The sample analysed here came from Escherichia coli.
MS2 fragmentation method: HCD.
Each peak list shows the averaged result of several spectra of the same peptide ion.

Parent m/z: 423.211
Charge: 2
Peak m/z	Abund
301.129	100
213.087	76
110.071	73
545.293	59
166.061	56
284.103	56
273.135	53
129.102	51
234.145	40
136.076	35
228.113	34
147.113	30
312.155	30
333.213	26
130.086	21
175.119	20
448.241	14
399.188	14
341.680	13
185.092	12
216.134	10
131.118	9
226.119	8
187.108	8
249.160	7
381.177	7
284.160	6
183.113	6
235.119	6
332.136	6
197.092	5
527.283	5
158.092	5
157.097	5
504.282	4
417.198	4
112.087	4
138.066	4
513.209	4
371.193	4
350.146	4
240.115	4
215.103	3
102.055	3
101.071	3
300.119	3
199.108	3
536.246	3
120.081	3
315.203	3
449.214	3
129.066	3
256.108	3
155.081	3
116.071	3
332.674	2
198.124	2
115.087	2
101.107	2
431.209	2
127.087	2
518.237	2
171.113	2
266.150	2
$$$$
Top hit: YHPDVSK
P(correct): 0.99
Also possible: nothing close
Chemical formula: C38H56N10O12 | Calculated monoisotopic mass: 844.4079 Da | Bonds covered: 6 of 6 | Stretches of unproven order: none
Peak labels: y1 at 147.113; y2 at 234.145; y3 at 333.213; y4 at 448.241; y5 at 545.293; y6^2+ at 341.680; b2 at 301.129; b4 at 513.209; y1-H2O at 129.102; y1-NH3 at 130.086; y2-H2O at 216.134; y3-H2O at 315.203; y4-NH3 at 431.209; y5-H2O at 527.283; y6-H2O^2+ at 332.674; a2 at 273.135; int PD-CO at 185.092; int VS at 187.108; int PD at 213.087; int DV at 215.103; int HP at 235.119; int PDV at 312.155; int HPD at 350.146; int PDVS at 399.188; int HPDV at 449.214; imm(K) at 101.107; imm(H) at 110.071; imm(Y) at 136.076